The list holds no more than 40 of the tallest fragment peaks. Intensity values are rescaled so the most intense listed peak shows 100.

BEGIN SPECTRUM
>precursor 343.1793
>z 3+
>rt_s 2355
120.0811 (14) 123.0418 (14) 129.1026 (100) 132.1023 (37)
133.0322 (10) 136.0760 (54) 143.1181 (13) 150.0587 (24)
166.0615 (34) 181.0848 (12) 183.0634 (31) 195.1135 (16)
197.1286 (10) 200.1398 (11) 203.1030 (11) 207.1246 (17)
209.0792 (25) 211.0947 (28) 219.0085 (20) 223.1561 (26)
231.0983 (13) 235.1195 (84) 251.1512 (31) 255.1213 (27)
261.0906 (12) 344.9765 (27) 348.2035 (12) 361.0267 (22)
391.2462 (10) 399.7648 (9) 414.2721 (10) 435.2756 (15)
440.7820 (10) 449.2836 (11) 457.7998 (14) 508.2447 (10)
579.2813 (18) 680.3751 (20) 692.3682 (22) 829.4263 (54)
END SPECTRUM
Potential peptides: {"TPHLAKTEM": "90%"}
Theoretical neutral mass: 1026.5168 Da
Explained intensity: 15%
Bond coverage: 5 of 8
Protein: Transcriptional regulator ERG (ERG, P11308)
Observed mass: 1026.516 Da
Residues whose order the peaks leave open: T1-P2, K6-E8
Fragment assignments:
- 150.0587: y1+
- 508.2447: y4+
- 579.2813: y5+
- 692.3682: y6+
- 829.4263: y7+
- 261.0906: y2-H2O+

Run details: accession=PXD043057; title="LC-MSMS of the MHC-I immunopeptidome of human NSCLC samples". Species of origin: Homo sapiens. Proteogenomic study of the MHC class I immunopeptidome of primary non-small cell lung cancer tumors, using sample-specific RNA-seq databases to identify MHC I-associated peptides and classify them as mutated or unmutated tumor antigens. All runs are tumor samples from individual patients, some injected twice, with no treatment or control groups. The peptides were not produced by a protease digestion step. The instrument used was orbitrap.